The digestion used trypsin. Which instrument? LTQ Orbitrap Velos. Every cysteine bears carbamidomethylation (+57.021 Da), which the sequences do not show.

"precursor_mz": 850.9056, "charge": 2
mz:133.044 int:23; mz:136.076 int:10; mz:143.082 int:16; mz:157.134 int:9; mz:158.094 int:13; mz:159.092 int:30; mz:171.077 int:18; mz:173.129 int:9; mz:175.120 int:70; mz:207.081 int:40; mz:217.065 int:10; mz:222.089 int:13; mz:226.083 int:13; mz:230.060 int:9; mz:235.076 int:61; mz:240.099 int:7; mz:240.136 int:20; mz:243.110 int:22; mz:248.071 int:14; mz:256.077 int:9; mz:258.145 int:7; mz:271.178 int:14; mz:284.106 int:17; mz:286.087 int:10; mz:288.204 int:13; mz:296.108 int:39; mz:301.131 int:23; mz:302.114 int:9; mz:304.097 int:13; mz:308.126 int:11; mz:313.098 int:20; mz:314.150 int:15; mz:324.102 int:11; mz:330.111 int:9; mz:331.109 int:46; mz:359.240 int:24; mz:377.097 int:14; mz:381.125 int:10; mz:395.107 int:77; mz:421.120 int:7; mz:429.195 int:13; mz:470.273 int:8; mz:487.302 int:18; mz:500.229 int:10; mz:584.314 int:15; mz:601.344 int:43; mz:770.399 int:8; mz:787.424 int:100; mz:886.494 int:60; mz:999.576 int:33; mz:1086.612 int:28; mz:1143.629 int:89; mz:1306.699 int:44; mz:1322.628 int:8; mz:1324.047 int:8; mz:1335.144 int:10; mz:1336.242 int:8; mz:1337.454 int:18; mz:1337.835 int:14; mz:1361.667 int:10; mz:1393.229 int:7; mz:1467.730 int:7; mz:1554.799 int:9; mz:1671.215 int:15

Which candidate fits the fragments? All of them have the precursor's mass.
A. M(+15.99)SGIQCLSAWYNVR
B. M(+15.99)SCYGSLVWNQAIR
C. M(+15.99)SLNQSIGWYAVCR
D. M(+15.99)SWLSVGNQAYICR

B = M(+15.99)SCYGSLVWNQAIR. How many b and y ions match? 2 for A, 13 for B, 2 for C and 2 for D.

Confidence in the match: firm, 99%
Peaks accounted for:
133.044  C(cam) immonium
136.076  Y immonium
158.094  y1-NH3
159.092  W immonium
171.077  b2-CH4SO
175.120  y1
207.081  a2
217.065  b2-H2O
230.060  internal-SC-H2O
235.076  b2
240.136  internal-GSL-H2O
243.110  internal-NQ
248.071  internal-SC
258.145  internal-GSL
271.178  y2-NH3
288.204  y2
296.108  internal-CY-CO
301.131  internal-WN
308.126  internal-YGS
314.150  internal-NQA
324.102  internal-CY
331.109  b3-CH4SO
359.240  y3
377.097  b3-H2O
381.125  internal-CYG
395.107  b3
470.273  y4-NH3
487.302  y4
500.229  internal-WNQA
584.314  y5-NH3
601.344  y5
770.399  y6-NH3
787.424  y6
886.494  y7
999.576  y8
1086.612  y9
1143.629  y10
1306.699  y11